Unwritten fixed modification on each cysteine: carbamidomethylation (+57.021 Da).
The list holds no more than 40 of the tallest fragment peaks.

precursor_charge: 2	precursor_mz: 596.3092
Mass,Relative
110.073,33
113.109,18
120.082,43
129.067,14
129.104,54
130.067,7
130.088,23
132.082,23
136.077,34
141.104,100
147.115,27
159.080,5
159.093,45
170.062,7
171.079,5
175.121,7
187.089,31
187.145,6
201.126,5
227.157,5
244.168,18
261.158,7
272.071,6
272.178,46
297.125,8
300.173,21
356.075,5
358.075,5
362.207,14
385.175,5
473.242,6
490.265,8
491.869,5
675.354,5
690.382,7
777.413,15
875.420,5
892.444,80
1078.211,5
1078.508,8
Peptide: IWN(+0.98)SSLQTNK (confidence 99%)
Calculated monoisotopic mass: 1190.5932 Da | Error: +9.0 ppm | Share of listed intensity explained: 48% | Observed mass: 1190.604 Da | Order taken from the database: S5-L6
Interpreted peaks:
- y8, 892.444
- y1-H2O, 129.104
- a2, 272.178
- imm. W, 159.093
- y1, 147.115
- y1-NH3, 130.088
- b2, 300.173
- y7, 777.413
- y3, 362.207
- y4, 490.265
- y9, 1078.508
- y2, 261.158
- y6, 690.382
- y4-NH3, 473.242
- y8-NH3, 875.420
- internal SL, 201.126

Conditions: The sample was sourced from Homo sapiens. The sample was digested using trypsin. Fragmentation technique: HCD.